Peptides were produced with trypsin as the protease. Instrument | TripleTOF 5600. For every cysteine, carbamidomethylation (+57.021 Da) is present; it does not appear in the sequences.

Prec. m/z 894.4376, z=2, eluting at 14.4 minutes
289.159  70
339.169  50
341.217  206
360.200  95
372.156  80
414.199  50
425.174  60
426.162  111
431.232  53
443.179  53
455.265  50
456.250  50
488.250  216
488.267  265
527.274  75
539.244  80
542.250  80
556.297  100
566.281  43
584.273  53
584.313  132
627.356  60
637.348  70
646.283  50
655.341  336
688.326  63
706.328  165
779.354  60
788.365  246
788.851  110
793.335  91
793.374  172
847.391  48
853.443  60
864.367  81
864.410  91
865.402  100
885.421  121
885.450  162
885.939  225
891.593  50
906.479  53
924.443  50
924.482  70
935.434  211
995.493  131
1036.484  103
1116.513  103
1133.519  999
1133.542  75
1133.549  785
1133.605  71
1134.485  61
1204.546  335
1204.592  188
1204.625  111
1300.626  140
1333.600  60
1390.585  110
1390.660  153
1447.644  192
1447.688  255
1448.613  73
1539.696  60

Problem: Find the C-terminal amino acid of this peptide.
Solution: Residue: arginine (R).

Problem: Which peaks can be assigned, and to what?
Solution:
mz,ion
289.16,y2
360.20,y3
431.23,y4
488.25,y5
706.33,y6
793.37,y7
864.41,y8
935.43,y9
1036.48,y10
1133.54,y11
1204.59,y12
1333.60,y13
1390.66,y14
1447.64,y15
788.37,y16(2+)
341.22,b3
455.27,b5
584.31,b6
655.34,b7
853.44,b9
924.48,b10
995.49,b11
1300.63,b13
414.20,y4-NH3
847.39,y8-NH3
1116.51,y11-NH3
779.35,y16-H2O(2+)
566.28,b6-H2O
637.35,b7-H2O
906.48,b10-H2O
627.36,a7
885.42,precursor-H2O(2+)
885.94,precursor-NH3(2+)
372.16,internal QGGE
646.28,internal PTAASW(+31.99)
865.40,y8 isotope

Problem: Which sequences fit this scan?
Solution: LVQGGEAPTAASW(+31.99)GAANR
Reliability: fairly high

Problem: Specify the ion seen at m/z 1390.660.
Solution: At m/z 1390.660 the ion is y14, which denotes the last 14 residues (GEAPTAASWGAANR), charge 1+.

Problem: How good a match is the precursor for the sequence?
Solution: Compared with the calculated m/z (894.4372), the error amounts to +0.5 ppm.